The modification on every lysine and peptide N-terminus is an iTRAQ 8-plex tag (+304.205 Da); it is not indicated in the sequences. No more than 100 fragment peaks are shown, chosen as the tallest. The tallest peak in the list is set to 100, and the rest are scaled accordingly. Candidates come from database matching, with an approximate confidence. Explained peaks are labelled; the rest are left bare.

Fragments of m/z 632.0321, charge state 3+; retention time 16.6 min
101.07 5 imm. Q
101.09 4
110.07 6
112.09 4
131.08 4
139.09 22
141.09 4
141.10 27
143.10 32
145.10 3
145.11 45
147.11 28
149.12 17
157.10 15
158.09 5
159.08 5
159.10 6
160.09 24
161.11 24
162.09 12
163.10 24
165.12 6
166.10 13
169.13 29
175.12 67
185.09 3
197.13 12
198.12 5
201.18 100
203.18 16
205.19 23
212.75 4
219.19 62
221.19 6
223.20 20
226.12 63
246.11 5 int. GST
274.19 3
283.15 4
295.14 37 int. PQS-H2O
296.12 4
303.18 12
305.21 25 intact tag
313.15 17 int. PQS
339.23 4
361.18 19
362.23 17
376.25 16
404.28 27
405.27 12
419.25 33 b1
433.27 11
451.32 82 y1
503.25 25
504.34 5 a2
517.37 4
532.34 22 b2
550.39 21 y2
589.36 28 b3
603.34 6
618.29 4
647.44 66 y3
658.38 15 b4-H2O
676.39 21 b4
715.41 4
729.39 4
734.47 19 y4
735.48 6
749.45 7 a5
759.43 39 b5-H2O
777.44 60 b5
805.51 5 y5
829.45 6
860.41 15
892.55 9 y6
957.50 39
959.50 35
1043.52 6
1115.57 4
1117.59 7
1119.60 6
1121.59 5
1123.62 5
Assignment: NLGSTPQSASPVK, probability 0.99
Mods: only the fixed ones | Chemical formula: C68[13C]14H140N22[15N]2O26 | Calculated monoisotopic mass: 1893.0781 Da | Mass error: -1.9 ppm | Matched intensity: 33% | Cleavages seen: 11 of 12 | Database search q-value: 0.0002 | Protein match: Reticulon (A0A3Q1F6M1) | Location: 248-260 | Species: Acanthochromis polyacanthus | Order not fixed by the main ion series: P6-Q7

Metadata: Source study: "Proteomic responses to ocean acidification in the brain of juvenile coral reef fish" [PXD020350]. The sample was obtained from Acanthochromis polyacanthus. enzyme=trypsin. Which instrument? Q Exactive HF.